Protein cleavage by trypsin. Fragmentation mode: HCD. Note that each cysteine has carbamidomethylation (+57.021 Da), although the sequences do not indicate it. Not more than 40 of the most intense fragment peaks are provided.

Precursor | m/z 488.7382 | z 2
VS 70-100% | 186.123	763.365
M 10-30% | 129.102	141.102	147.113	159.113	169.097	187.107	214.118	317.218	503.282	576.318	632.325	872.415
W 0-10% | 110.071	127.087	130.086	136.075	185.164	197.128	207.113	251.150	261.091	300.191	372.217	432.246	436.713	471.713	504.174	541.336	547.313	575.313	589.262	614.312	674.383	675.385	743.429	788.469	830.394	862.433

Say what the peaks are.
129.102 (y1-H2O); 130.086 (y1-NH3); 147.113 (y1); 186.123 (a2); 214.118 (b2); 261.091 (internal-ME); 300.191 (y3-NH3); 317.218 (y3); 432.246 (y4); 503.282 (y5); 614.312 (y6-H2O); 632.325 (y6); 763.365 (y7); 862.433 (y8)

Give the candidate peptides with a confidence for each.
NVMEADGIK
How sure: 0.90

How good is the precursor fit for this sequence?
Calc. m/z 488.7420, error -7.9 ppm.

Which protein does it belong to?
Diacylglycerol kinase epsilon (DGKE, P52429, Homo sapiens), residues 338 to 346; the same sequence is also encoded elsewhere (other genes: 2).